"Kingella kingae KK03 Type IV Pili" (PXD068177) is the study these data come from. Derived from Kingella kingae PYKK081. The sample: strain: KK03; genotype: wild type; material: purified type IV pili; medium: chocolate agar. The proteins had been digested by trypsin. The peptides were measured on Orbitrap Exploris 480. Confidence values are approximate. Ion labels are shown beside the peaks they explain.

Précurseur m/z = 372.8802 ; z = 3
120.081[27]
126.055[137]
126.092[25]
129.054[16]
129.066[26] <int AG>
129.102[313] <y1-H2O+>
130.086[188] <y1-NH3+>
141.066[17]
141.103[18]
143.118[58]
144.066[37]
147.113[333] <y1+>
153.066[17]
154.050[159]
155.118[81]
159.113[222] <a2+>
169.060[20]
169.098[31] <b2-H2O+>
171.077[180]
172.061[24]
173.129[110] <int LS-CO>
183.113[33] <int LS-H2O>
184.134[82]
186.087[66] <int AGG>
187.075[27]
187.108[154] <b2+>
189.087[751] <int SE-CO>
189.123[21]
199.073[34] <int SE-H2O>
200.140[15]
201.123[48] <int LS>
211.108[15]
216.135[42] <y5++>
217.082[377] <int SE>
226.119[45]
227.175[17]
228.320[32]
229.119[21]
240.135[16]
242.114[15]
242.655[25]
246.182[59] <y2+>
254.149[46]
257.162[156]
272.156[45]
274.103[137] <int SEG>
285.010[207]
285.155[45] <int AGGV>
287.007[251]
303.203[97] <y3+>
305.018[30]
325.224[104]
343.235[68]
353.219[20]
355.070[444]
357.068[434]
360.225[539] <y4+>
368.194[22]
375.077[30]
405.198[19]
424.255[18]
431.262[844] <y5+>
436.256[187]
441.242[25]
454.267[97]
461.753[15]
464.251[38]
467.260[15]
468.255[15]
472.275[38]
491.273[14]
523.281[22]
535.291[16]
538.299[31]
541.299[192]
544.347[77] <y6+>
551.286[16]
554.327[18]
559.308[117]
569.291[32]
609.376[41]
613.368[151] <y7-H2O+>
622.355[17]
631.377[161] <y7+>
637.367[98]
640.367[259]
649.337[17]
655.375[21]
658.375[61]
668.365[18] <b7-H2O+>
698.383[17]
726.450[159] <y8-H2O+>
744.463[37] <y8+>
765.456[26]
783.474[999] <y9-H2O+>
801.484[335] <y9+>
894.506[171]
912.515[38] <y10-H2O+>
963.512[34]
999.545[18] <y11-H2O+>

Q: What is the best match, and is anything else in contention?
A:
1) VSEGLSLAGGVK (confidence 0.99)

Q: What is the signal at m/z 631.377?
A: At m/z 631.377: y7+, corresponding to the last 7 residues (SLAGGVK), charge 1+.

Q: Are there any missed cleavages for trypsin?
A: No missed cleavages.

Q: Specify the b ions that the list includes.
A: b2.

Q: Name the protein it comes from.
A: PilA1 (pilA1, D4P8A2), residues 40 to 51.